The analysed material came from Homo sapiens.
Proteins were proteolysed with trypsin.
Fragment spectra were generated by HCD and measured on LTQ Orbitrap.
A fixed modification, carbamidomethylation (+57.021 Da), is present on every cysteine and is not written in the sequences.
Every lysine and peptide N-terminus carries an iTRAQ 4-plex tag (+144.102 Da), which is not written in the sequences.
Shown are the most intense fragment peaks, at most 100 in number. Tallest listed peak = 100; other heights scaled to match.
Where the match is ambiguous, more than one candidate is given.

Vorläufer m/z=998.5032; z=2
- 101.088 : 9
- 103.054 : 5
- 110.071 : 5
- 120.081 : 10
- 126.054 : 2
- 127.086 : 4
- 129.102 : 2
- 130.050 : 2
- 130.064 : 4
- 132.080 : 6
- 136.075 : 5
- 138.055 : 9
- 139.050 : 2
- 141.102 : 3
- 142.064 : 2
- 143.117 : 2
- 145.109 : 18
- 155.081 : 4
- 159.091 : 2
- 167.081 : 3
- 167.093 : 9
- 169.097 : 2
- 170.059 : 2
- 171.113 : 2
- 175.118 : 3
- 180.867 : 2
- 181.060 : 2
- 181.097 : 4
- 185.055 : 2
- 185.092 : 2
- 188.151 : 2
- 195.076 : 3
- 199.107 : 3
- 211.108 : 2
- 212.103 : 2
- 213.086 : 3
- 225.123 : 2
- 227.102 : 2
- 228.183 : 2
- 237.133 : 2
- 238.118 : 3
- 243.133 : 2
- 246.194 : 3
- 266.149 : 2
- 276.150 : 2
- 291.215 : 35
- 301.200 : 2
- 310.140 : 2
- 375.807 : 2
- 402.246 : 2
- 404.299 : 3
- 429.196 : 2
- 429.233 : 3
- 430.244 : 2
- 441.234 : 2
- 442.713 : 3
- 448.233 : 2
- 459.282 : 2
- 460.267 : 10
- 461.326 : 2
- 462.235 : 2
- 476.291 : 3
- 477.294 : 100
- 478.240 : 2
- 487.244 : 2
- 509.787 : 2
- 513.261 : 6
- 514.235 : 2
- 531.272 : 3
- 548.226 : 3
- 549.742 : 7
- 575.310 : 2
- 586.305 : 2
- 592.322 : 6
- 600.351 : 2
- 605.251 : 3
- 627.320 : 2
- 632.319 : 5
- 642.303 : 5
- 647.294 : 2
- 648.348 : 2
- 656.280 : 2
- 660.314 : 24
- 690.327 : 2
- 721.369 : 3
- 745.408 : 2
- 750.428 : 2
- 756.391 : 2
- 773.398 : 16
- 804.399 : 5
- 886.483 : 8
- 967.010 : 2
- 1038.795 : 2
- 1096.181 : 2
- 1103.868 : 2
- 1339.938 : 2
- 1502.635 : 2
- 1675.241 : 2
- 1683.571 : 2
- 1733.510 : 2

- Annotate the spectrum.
  y1 +K 291.215, y2 +W 477.294, y3 +D 592.322, y4 +E 721.369, b1 +M 276.150, b4 +GPT 531.272, b5 +E 660.314, b6 +L 773.398, b7 +L 886.483, y2-H2O 459.282, y2-NH3 460.267, y5-CH4SO 804.399, b4-H2O 513.261, b5-H2O 642.303, a5 632.319, a6 745.408, internal GP-CO 127.086, internal GP 155.081, internal PT-CO 171.113, internal PT-H2O 181.097, internal PT 199.107, internal EL-H2O 225.123, internal EL 243.133, internal PTEL 441.234, imm. W 159.091, tag ion 145.109

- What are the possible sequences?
  MGPTELLIEM[Oxidation]EDWK, 99%

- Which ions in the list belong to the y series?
  y1, y2, y3 and y4.

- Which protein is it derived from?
  Fibrinogen beta chain (FGB, P02675), residues 335 to 348.

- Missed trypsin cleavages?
  Missed sites: 0.

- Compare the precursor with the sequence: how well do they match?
  m/z calculated: 998.5041. Resulting error: -0.9 ppm.